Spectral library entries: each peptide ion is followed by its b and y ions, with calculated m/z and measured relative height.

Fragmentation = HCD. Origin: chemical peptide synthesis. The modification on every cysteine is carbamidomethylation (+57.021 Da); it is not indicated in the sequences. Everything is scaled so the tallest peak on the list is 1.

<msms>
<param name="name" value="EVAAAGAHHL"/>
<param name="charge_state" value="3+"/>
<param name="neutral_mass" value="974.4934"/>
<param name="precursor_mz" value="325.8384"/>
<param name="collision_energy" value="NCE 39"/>
<mass>269.161 406.220 534.278 605.315 267.643 303.161 239.132 132.102 477.257 203.614 499.251 676.353 229.118</mass>
<abundance>1.00 0.20 0.19 0.11 0.10 0.07 0.05 0.04 0.04 0.03 0.03 0.03 0.03</abundance>
<annotation>"y2" "y3" "y5" "y6" "y5²⁺" "y6²⁺" "y4²⁺" "y1" "y4" "y3²⁺" "b6" "y7" "b2"</annotation>
</msms>

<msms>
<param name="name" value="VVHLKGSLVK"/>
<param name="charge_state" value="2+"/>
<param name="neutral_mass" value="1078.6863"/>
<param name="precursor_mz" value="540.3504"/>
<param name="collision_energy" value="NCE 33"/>
<mass>441.282 147.113 336.203 744.498 631.414 881.557 490.816 503.319 449.287 834.520 246.181 199.144 467.298 721.436</mass>
<abundance>1.00 0.58 0.34 0.28 0.22 0.22 0.16 0.13 0.10 0.09 0.08 0.04 0.03 0.03</abundance>
<annotation>"y8²⁺" "y1" "b3" "y7" "y6" "y8" "y9²⁺" "y5" "b4" "b8" "y2" "b2" "b9²⁺" "b7"</annotation>
</msms>

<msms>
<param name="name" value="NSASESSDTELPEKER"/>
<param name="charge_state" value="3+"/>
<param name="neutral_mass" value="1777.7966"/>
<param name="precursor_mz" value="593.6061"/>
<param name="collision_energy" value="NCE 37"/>
<mass>658.352 645.812 771.436 202.082 900.479 175.119 1001.526 329.680 1116.553 432.257 1290.617 602.296 1203.585 561.299 710.334 273.119 386.222 501.267</mass>
<abundance>1.00 0.33 0.26 0.24 0.23 0.19 0.18 0.16 0.13 0.13 0.12 0.11 0.10 0.10 0.08 0.08 0.07 0.06</abundance>
<annotation>"y5" "y11²⁺" "y6" "b2" "y7" "y1" "y8" "y5²⁺" "y9" "y3" "y11" "y10²⁺" "y10" "y4" "y12²⁺" "b3" "y6²⁺" "y8²⁺"</annotation>
</msms>

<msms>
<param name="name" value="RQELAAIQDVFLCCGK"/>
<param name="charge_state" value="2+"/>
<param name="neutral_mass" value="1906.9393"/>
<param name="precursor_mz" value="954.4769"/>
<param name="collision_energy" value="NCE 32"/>
<mass>1025.537 524.196 364.165 1124.606 784.348 637.280 1271.674 1384.758 204.134 782.452 669.368 883.416 513.272 598.331 147.113 1544.789 910.510 562.807 414.210 527.294 998.443 1126.502 636.341 1310.623 1239.586 1761.841</mass>
<abundance>1.00 0.95 0.70 0.45 0.43 0.42 0.40 0.35 0.33 0.32 0.30 0.21 0.19 0.17 0.17 0.17 0.16 0.15 0.15 0.14 0.11 0.10 0.07 0.06 0.05 0.05</abundance>
<annotation>"b9" "y4" "y3" "b10" "y6" "y5" "b11" "b12" "y2" "b7" "b6" "y7" "b9²⁺" "b5" "y1" "b13" "b8" "b10²⁺" "b3" "b4" "y8" "y9" "b11²⁺" "y11" "y10" "b15"</annotation>
</msms>

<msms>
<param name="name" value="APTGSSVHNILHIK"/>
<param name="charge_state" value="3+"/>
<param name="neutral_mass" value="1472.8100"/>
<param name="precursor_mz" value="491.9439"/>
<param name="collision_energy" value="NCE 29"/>
<mass>653.367 602.844 169.097 147.113 701.894 574.333 260.197 737.467 437.767 874.526 510.340 397.256 270.145 482.746 607.817 530.817 623.424 369.182 600.299 426.204 414.198 501.230</mass>
<abundance>1.00 0.37 0.18 0.18 0.15 0.10 0.09 0.09 0.08 0.06 0.06 0.05 0.05 0.04 0.04 0.03 0.03 0.02 0.02 0.02 0.02 0.01</abundance>
<annotation>"y12²⁺" "y11²⁺" "b2" "y1" "y13²⁺" "y10²⁺" "y2" "y6" "y7²⁺" "y7" "y4" "y3" "b3" "b10²⁺" "b12²⁺" "y9²⁺" "y5" "b8²⁺" "b7" "b9²⁺" "b5" "b6"</annotation>
</msms>

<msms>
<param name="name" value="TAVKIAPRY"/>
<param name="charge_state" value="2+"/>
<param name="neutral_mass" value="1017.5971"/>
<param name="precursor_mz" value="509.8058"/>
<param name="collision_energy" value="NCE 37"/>
<mass>619.356 747.451 506.272 173.092 846.520 182.081 435.235 374.229 584.377 272.160 513.340 423.763 292.692 459.282 917.557 341.218 338.182 400.255</mass>
<abundance>1.00 0.72 0.58 0.51 0.26 0.24 0.17 0.14 0.13 0.04 0.03 0.03 0.02 0.02 0.02 0.02 0.02 0.01</abundance>
<annotation>"y5" "y6" "y4" "b2" "y7" "y1" "y3" "y6²⁺" "b6" "b3" "b5" "y7²⁺" "b6²⁺" "y8²⁺" "y8" "b7²⁺" "y2" "b4"</annotation>
</msms>

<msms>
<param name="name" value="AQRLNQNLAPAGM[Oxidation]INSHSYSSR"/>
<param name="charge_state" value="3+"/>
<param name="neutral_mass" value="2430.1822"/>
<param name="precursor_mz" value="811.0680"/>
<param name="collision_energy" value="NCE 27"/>
<mass>1009.554 711.825 1422.643 469.762 937.412 413.220 599.269 599.278 825.433 505.281 1050.496 938.517 736.337 627.780 747.344 823.369 525.752 1325.590 711.390 583.331</mass>
<abundance>1.00 0.77 0.49 0.32 0.28 0.26 0.24 0.24 0.24 0.21 0.17 0.16 0.15 0.14 0.12 0.11 0.09 0.09 0.08 0.08</abundance>
<annotation>"b9" "y13²⁺" "y13" "b8²⁺" "y8" "b7²⁺" "y10²⁺" "y5" "b7" "b9²⁺" "y9" "b8" "y6" "y11²⁺" "y14²⁺" "y7" "y9²⁺" "y12" "b6" "b5"</annotation>
</msms>

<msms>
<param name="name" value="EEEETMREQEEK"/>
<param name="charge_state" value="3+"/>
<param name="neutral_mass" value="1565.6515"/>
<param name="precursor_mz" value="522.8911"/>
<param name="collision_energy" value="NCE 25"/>
<mass>654.790 525.748 590.269 475.224 409.704 259.092 276.155 662.299 719.312 147.113</mass>
<abundance>1.00 0.96 0.72 0.42 0.22 0.14 0.08 0.06 0.04 0.04</abundance>
<annotation>"y10²⁺" "y8²⁺" "y9²⁺" "y7²⁺" "y6²⁺" "b2" "y2" "y5" "y11²⁺" "y1"</annotation>
</msms>

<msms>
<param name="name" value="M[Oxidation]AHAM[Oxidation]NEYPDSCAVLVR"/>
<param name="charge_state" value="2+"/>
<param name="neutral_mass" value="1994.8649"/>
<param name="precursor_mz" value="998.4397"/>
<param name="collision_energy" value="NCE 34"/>
<mass>1016.519 804.440 1179.583 356.139 175.119 1422.668 427.176 1308.625 387.271 889.403 219.080 817.297 557.377 486.340 1569.704 919.467 980.360 274.187 717.408 574.211</mass>
<abundance>1.00 0.72 0.48 0.43 0.38 0.25 0.20 0.17 0.13 0.12 0.08 0.07 0.07 0.07 0.07 0.04 0.04 0.03 0.03 0.03</abundance>
<annotation>"y9" "y7" "y10" "b3" "y1" "y12" "b4" "y11" "y3" "y15²⁺" "b2" "b7" "y5" "y4" "y13" "y8" "b8" "y2" "y6" "b5"</annotation>
</msms>

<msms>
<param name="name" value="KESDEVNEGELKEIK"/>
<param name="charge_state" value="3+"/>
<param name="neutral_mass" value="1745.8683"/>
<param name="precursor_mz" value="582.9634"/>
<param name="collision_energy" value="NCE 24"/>
<mass>744.347 260.197 809.894 745.373 800.889 408.745 589.246 147.113 816.483 688.315 530.288 802.358 630.419 579.822 473.266 931.400 517.334 1059.568 466.204 644.343 945.525 315.713 460.204 759.461 389.239 173.092 1230.548 679.825 258.145 1117.464 701.857 401.682 344.661 345.177 494.715</mass>
<abundance>1.00 0.77 0.68 0.59 0.33 0.32 0.28 0.28 0.27 0.25 0.21 0.17 0.14 0.13 0.11 0.11 0.11 0.10 0.10 0.10 0.10 0.09 0.07 0.07 0.07 0.06 0.06 0.06 0.06 0.05 0.05 0.04 0.03 0.03 0.02</abundance>
<annotation>"b13²⁺" "y2" "y14²⁺" "y13²⁺" "b14²⁺" "y7²⁺" "b5" "y1" "y7" "b6" "y9²⁺" "b7" "y5" "y10²⁺" "y8²⁺" "b8" "y4" "y9" "b8²⁺" "y11²⁺" "y8" "y5²⁺" "b4" "y6" "y3" "b3²⁺" "b11" "b12²⁺" "b2" "b10" "y12²⁺" "b7²⁺" "b6²⁺" "b3" "b9²⁺"</annotation>
</msms>

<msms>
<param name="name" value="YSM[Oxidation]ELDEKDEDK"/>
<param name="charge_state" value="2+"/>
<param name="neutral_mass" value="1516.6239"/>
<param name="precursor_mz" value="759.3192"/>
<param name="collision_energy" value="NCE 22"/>
<mass>634.272 677.788 262.140 878.374 1120.500 991.458 147.113 1256.499 763.347 391.182 1371.526 755.292 527.181 506.209</mass>
<abundance>1.00 0.61 0.59 0.54 0.45 0.45 0.38 0.38 0.38 0.35 0.29 0.28 0.25 0.24</abundance>
<annotation>"y10²⁺" "y11²⁺" "y2" "y7" "y9" "y8" "y1" "b10" "y6" "y3" "b11" "b6" "b4" "y4"</annotation>
</msms>

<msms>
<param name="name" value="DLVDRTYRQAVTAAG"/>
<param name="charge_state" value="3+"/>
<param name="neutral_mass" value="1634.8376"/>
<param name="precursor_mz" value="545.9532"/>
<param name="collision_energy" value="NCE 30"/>
<mass>745.392 709.873 147.076 780.910 659.349 609.815 704.371 229.118 218.114 574.296 489.267 328.187 319.161 597.323</mass>
<abundance>1.00 0.45 0.24 0.14 0.14 0.09 0.05 0.05 0.02 0.01 0.01 0.01 0.01 0.01</abundance>
<annotation>"b13²⁺" "b12²⁺" "y2" "b14²⁺" "b11²⁺" "b10²⁺" "y13²⁺" "b2" "y3" "b9²⁺" "y6" "b3" "y4" "y11²⁺"</annotation>
</msms>

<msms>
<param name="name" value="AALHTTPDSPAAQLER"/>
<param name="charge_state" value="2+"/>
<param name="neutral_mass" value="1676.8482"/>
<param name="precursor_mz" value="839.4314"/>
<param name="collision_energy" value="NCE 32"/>
<mass>1083.543 1285.638 1184.591 871.463 393.224 711.852 494.272 595.320 175.119 784.431 1422.697 807.400 768.394 545.304 986.490</mass>
<abundance>1.00 0.43 0.42 0.39 0.30 0.26 0.18 0.15 0.11 0.08 0.06 0.05 0.05 0.03 0.03</abundance>
<annotation>"y10" "y12" "y11" "y8" "b4" "y13²⁺" "b5" "b6" "y1" "y7" "y13" "b8" "y14²⁺" "y4" "y9"</annotation>
</msms>